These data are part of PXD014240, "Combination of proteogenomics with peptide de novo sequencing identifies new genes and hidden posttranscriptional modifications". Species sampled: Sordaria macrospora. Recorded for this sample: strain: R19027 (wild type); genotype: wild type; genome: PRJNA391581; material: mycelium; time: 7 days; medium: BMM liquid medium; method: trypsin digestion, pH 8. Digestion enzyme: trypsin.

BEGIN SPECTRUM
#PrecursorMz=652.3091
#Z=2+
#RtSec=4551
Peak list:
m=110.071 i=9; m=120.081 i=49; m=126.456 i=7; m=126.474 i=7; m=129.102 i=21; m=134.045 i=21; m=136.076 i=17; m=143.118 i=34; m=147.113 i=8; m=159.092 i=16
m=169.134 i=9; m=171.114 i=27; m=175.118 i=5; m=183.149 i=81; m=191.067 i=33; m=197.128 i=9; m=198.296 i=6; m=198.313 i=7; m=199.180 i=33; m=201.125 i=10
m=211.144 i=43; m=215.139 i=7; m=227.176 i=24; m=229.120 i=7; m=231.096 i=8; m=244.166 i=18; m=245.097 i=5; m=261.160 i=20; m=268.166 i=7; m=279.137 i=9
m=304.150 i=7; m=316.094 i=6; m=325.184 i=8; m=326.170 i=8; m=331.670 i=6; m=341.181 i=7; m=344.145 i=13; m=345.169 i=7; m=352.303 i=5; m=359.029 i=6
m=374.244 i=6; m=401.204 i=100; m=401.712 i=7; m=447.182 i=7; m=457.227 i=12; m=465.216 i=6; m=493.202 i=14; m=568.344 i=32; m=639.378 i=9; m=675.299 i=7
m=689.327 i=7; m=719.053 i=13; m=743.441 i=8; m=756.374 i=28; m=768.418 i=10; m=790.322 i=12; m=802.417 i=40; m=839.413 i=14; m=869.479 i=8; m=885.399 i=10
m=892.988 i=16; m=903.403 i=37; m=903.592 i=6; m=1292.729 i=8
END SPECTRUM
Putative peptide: LLDDLEGM[+15.9949]PLGD [0.99]
Formula: C55H90N12O22S | Precursor mass error: +1.8 ppm | Cleavages seen: 7 of 11 | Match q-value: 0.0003 | Protein match: Sorting nexin MVP1 (SMACR_02076, A0A8S8ZVA5) | Position in protein: 773-784 | Neutral mass: 1302.604 Da | Residues whose order the peaks leave open: L5-G7
Explained peaks: 134.045 y1, 191.067 y2, 304.150 y3, 401.204 y4, 227.176 b2, 457.227 b4, 756.374 b7, 903.403 b8, 839.413 b8-CH4SO, 885.399 b8-H2O, 199.180 a2, 268.166 int. PLG, 344.145 int. LDD